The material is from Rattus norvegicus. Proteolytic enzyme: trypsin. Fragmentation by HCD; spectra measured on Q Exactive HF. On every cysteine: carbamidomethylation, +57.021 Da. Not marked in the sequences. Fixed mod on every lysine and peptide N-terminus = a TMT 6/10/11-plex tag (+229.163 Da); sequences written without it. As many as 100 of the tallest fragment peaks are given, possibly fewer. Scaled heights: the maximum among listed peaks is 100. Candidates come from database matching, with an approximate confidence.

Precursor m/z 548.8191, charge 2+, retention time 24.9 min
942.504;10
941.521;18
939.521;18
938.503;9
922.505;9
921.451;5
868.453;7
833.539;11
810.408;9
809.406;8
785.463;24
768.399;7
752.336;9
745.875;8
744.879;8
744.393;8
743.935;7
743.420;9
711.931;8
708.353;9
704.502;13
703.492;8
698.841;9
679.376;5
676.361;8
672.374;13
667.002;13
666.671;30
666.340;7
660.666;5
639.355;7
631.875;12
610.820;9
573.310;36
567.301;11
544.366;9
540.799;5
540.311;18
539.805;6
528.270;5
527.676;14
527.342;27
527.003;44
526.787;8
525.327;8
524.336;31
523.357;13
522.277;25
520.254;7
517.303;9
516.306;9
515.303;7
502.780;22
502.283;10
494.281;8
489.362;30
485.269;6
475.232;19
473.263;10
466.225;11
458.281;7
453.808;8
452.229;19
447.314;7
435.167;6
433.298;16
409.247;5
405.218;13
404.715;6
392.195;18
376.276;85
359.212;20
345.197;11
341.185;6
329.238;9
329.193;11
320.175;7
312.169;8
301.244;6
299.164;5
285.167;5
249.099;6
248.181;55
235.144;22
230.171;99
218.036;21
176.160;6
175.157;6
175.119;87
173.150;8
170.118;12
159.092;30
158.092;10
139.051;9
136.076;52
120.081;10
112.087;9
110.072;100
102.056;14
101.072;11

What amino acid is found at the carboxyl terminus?
R, arginine.

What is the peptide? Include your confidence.
VEDVLHR
How sure: very high

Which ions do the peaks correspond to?
102.056 (imm. E), 110.072 (imm. H), 112.087 (imm. R-NH3), 158.092 (y1-NH3), 175.119 (y1), 230.171 (cleaved tag), 301.244 (a1), 329.238 (b1), 458.281 (b2), 524.336 (y4), 539.805 (p-H2O++), 540.311 (p-NH3++), 573.310 (b3), 639.355 (y5), 672.374 (b4), 768.399 (y6), 785.463 (b5), 922.505 (b6)

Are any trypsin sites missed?
Missed cleavages: none.

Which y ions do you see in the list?
y1, y4, y5 and y6.

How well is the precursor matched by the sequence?
The theoretical m/z is 548.8193, which gives an error of -0.3 ppm.